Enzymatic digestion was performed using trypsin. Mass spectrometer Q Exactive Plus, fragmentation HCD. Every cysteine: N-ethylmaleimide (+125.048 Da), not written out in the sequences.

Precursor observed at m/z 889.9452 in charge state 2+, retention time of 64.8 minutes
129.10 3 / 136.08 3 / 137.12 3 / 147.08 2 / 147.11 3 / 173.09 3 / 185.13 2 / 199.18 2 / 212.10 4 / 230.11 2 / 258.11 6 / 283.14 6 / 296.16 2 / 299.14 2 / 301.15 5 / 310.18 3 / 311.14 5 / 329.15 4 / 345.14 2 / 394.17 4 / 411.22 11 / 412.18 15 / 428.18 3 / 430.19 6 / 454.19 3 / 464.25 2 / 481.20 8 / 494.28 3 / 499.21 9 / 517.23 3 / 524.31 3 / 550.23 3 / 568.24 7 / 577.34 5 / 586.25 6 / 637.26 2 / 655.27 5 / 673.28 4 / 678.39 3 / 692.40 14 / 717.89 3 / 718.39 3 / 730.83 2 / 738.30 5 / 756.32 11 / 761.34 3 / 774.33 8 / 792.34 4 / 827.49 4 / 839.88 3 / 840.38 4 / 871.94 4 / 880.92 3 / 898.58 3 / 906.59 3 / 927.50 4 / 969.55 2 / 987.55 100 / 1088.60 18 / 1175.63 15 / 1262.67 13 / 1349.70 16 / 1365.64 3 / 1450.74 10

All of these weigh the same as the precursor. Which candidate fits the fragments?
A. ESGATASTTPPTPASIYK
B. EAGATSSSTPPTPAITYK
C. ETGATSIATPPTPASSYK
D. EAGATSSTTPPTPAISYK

EAGATSSSTPPTPAITYK, option B. Compare the matched b and y ions: 8 for A, 17 for B, 2 for C and 11 for D.

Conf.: 99%
Identified fragments:
- 129.10: y1-H2O
- 136.08: imm. Y
- 147.11: y1
- 173.09: a2
- 185.13: internal AI
- 230.11: a3
- 258.11: b3
- 296.16: internal TPP
- 301.15: a4
- 310.18: y2
- 311.14: b4-H2O
- 329.15: b4
- 411.22: y3
- 412.18: b5-H2O
- 430.19: b5
- 464.25: internal PPTPA
- 494.28: y9++
- 499.21: b6-H2O
- 517.23: b6
- 524.31: y4
- 577.34: y5-H2O
- 586.25: b7-H2O
- 673.28: b8-H2O
- 692.40: y6
- 774.33: b9-H2O
- 792.34: b9
- 969.55: y9-H2O
- 987.55: y9
- 1088.60: y10
- 1175.63: y11
- 1262.67: y12
- 1349.70: y13
- 1450.74: y14